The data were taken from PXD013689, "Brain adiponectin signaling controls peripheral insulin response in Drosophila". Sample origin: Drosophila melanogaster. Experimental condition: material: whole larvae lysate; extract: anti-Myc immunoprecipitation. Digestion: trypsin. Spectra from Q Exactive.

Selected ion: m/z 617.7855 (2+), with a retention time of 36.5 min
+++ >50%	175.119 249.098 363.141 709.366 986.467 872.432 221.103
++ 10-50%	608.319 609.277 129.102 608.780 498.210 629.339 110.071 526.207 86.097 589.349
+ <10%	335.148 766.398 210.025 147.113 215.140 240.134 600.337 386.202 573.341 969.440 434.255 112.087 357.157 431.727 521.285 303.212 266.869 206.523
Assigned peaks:
y1 +R	175.119
y2 +K	303.212
y3 +M	434.255
y4 +S	521.285
y5 +S	608.319
y6 +T	709.366
y7 +Y	872.432
y8 +N	986.467
b2 +[-17.0265]-QH	249.098
b3 +N	363.141
b4 +Y	526.207
y8-NH3	969.440
a2	221.103
a3	335.148
a4	498.210
p-H2O(2+)	608.780
p-NH3(2+)	609.277
imm(H)	110.071
imm(R-NH3)	112.087
Peptide: [-17.0265]-QHNYTSSMKR
ID confidence: very strong
Not ruled out: none found
PTMs: cyclisation to pyroglutamate on the N-terminus
Source protein: Protein smoothened (smo, P91682)
Stretches of unproven order: Q1-H2